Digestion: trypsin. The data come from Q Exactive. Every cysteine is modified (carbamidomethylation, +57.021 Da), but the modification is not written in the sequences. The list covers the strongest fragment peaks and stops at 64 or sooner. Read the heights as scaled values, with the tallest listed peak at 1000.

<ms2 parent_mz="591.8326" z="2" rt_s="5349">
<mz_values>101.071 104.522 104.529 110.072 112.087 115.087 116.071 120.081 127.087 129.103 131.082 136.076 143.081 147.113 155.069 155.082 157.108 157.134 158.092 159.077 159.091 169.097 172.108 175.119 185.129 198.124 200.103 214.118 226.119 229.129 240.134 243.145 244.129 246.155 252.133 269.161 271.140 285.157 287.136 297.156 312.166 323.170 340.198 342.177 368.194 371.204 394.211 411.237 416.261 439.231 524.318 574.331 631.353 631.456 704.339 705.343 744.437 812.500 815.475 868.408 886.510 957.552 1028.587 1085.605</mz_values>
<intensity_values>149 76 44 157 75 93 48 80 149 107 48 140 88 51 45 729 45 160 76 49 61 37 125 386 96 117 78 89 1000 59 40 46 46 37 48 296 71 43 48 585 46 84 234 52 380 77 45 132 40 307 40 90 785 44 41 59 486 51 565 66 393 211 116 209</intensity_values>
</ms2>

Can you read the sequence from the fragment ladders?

In neutral form, the 2+ precursor at m/z 591.8326 has a mass of 1181.651 Da.

y ladder (C-terminus first), start = water + proton (19.018):
y1 175.119: +156.101 = R
y2 246.155: +71.036 = A
y4 416.261: +170.106 = a gap that fits A + V, or G + L/I (order open)
y6 574.331: +158.070 = a gap that fits A + S, or G + T (order open)
y7 631.353: +57.022 = G
y8 744.437: +113.084 = L/I
y9 815.475: +71.038 = A
y10 886.510: +71.035 = A
y11 957.552: +71.042 = A
y12 1028.587: +71.035 = A
y13 1085.605: +57.018 = G
Going from the last y ion to the whole peptide (MH+): 97.05 = P

The b series goes from the N-terminus, and its starting value is a proton (1.007):
b2 155.082: +154.075 = a gap that fits G + P (order open)
b3 226.119: +71.037 = A
b4 297.156: +71.037 = A
b5 368.194: +71.038 = A
b6 439.231: +71.037 = A

The steps fix PGAAAALG(158.070 Da)(170.106 Da)AR, where a mass stands for residues that they leave open. Any L could be I.

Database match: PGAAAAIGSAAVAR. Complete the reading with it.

Gap 158.070 -> SA (158.069)
Gap 170.106 -> AV (170.106)
Total: 1181.652 Da calculated, 1181.651 Da from the precursor.

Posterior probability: 0.99
Ions assigned: 226.119 = b3, 631.353 = y7, 155.082 = b2, 297.156 = b4, 815.475 = y9, 744.437 = y8, 886.510 = y10, 175.119 = y1, 368.194 = b5, 439.231 = b6, 269.161 = a4, 340.198 = a5, 957.552 = y11, 1085.605 = y13, 157.134 = int(AI-CO), 127.087 = a2, 411.237 = a6, 198.124 = a3, 1028.587 = y12, 185.129 = int(AI), 115.087 = int(AA-CO), 574.331 = y6, 214.118 = int(AAA), 143.081 = int(AA), 200.103 = int(GAA), 158.092 = y1-NH3, 112.087 = imm. R-NH3, 271.140 = int(GAAA), 229.129 = y2-NH3, 159.077 = int(SA), 287.136 = int(GSAA), 131.082 = int(SA-CO), 157.108 = y1-H2O, 285.157 = int(AAAA), 416.261 = y4, 246.155 = y2